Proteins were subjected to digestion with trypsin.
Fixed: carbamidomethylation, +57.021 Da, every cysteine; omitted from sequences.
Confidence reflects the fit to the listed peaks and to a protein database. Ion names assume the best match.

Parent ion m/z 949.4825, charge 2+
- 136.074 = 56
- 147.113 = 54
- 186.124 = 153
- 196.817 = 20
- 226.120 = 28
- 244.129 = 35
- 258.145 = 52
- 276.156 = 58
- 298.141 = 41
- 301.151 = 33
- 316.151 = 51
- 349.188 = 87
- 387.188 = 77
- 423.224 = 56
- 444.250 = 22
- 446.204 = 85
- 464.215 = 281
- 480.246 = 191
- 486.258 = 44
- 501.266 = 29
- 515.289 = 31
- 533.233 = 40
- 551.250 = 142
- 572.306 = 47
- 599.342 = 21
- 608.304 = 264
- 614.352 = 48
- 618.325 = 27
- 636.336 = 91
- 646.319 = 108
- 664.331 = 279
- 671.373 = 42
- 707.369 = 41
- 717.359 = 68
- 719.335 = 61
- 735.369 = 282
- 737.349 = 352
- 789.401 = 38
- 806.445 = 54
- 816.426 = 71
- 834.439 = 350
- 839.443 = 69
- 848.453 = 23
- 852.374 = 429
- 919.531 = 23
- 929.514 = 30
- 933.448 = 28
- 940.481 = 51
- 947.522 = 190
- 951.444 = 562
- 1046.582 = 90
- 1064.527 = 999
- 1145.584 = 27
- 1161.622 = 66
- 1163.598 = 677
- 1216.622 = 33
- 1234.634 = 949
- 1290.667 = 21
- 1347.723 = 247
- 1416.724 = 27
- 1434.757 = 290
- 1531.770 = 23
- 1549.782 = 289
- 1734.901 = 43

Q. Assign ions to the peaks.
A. 147.113 [y1], 276.156 [y2], 423.224 [y3], 480.246 [y4], 608.304 [y6], 737.349 [y7], 852.374 [y8], 951.444 [y9], 1064.527 [y10], 1163.598 [y11], 1234.634 [y12], 1347.723 [y13], 1434.757 [y14], 1549.782 [y15], 839.443 [y16²⁺], 1734.901 [y17], 349.188 [b3], 464.215 [b4], 551.250 [b5], 664.331 [b6], 735.369 [b7], 834.439 [b8], 947.522 [b9], 1046.582 [b10], 1161.622 [b11], 1290.667 [b12], 258.145 [y2-H2O], 719.335 [y7-H2O], 1145.584 [y11-H2O], 1216.622 [y12-H2O], 1416.724 [y14-H2O], 1531.770 [y15-H2O], 446.204 [b4-H2O], 533.233 [b5-H2O], 646.319 [b6-H2O], 717.359 [b7-H2O], 816.426 [b8-H2O], 929.514 [b9-H2O], 515.289 [b10-NH3²⁺], 572.306 [b11-H2O²⁺], 636.336 [a6], 806.445 [a8], 919.531 [a9], 940.481 [p-H2O²⁺], 186.124 [internal-GK], 244.129 [internal-KD], 298.141 [internal-DSL-H2O], 301.151 [internal-GKD], 316.151 [internal-DSL], 387.188 [internal-DSLA], 444.250 [internal-KDSL], 136.074 [immonium Y]

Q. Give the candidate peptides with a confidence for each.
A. YGKDSLAVIVDEGAGFEK (99%)

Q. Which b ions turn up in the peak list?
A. b3, b4, b5, b6, b7, b8, b9, b10, b11 and b12.

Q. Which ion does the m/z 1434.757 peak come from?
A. The identity of the m/z 1434.757 peak is y14: the last 14 residues (SLAVIVDEGAGFEK), charge 1+.